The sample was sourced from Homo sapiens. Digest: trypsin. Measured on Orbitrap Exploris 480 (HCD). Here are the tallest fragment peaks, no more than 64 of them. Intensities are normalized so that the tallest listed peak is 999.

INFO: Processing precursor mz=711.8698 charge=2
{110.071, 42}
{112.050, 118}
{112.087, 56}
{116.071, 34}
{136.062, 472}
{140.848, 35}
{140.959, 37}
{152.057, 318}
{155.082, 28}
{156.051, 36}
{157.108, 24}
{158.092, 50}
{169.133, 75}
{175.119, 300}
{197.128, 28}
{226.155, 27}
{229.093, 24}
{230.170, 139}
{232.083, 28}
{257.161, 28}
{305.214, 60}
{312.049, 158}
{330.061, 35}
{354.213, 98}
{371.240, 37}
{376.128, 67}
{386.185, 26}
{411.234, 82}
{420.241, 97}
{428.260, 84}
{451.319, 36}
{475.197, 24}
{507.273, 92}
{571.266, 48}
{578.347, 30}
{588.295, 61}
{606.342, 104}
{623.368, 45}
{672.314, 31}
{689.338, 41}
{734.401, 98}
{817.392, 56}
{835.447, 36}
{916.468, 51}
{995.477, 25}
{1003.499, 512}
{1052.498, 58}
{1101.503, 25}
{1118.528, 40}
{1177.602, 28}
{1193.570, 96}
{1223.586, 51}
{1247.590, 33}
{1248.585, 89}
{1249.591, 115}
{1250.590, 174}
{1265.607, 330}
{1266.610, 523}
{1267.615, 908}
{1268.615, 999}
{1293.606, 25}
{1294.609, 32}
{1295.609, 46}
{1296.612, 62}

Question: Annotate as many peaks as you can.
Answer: 175.12 [y1+ +R], 371.24 [y3+ +PV], 428.26 [y4+ +G], 588.30 [y5+ +C[Carbamidomethyl]], 689.34 [y6+ +T], 817.39 [y7+ +Q], 916.47 [y8+ +V], 1003.50 [y9+ +S], 420.24 [b1+ +[TMTpro]-D], 507.27 [b2+ +S], 606.34 [b3+ +V], 734.40 [b4+ +Q], 835.45 [b5+ +T], 995.48 [b6+ +C[Carbamidomethyl]], 1052.50 [b7+ +G], 157.11 [y1-H2O+], 158.09 [y1-NH3+], 257.16 [y2-NH3+], 354.21 [y3-NH3+], 411.23 [y4-NH3+], 571.27 [y5-NH3+], 672.31 [y6-NH3+], 578.35 [a3+], 112.09 [immonium R-NH3], 305.21 [intact tag]

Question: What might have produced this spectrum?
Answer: [TMTpro]-DSVQTC[Carbamidomethyl]GPVR
Confidence: firm

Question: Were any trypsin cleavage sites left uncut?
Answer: No missed cleavages.